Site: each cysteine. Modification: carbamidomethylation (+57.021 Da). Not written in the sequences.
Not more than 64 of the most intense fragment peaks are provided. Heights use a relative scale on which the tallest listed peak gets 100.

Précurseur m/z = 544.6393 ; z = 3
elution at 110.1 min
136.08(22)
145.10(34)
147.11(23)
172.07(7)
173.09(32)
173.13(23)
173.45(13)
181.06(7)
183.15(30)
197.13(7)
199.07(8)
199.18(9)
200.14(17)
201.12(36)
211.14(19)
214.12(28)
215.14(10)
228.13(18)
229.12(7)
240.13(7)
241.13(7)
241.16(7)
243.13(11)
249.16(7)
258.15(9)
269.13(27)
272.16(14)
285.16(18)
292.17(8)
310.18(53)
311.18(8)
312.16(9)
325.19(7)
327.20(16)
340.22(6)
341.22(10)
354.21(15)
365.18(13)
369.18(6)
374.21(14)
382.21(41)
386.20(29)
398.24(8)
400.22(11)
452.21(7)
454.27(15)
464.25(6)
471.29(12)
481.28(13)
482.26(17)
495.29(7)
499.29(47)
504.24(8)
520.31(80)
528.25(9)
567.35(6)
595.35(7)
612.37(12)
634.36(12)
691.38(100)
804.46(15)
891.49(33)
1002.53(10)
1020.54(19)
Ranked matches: {"TAVNLLESLGNPIYK": "high"}
Mods: none
Formula: C74H122N18O23
Calculated monoisotopic mass: 1630.8930 Da
Precursor mass error: +1.9 ppm
Explained intensity: 83%
Cleavages seen: 12 of 14
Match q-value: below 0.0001
Neutral mass: 1630.896 Da
Order not fixed by the main ion series: T1-A2, P12-I13
Peak assignments:
| m/z | ion |
|---|---|
| 136.08 | imm Y |
| 145.10 | a2 |
| 147.11 | y1 |
| 172.07 | internal-GN |
| 173.09 | b2 |
| 173.13 | internal-SL-CO |
| 183.15 | internal-PI-CO |
| 200.14 | internal-NL-CO |
| 201.12 | internal-SL |
| 211.14 | internal-PI |
| 214.12 | internal-VN |
| 215.14 | internal-LE-CO |
| 228.13 | internal-NL |
| 240.13 | internal-SLG-H2O |
| 243.13 | internal-LE |
| 258.15 | internal-SLG |
| 269.13 | internal-GNP |
| 272.16 | b3 |
| 285.16 | internal-AVN |
| 292.17 | y2-H2O |
| 310.18 | y2 |
| 325.19 | internal-NPI |
| 327.20 | internal-VNL |
| 341.22 | internal-NLL |
| 369.18 | b4-NH3 |
| 374.21 | internal-PIY |
| 382.21 | internal-LGNP |
| 386.20 | b4 |
| 398.24 | internal-AVNL |
| 471.29 | a5 |
| 481.28 | b5-H2O |
| 482.26 | b5-NH3 |
| 499.29 | b5 |
| 520.31 | y4 |
| 595.35 | b6-NH3 |
| 612.37 | b6 |
| 634.36 | y5 |
| 691.38 | y6 |
| 804.46 | y7 |
| 891.49 | y8 |
| 1002.53 | y9-H2O |
| 1020.54 | y9 |

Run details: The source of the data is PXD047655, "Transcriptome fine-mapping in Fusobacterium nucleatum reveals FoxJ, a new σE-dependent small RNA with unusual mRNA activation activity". Sample species: Fusobacterium nucleatum subsp. nucleatum ATCC 23726. Conditions of this sample: strain: ATCC 23726; material: cells; genome: NZ_CP028109.1. The enzyme used for digestion was trypsin. Spectra from Orbitrap Fusion, fragmentation method HCD.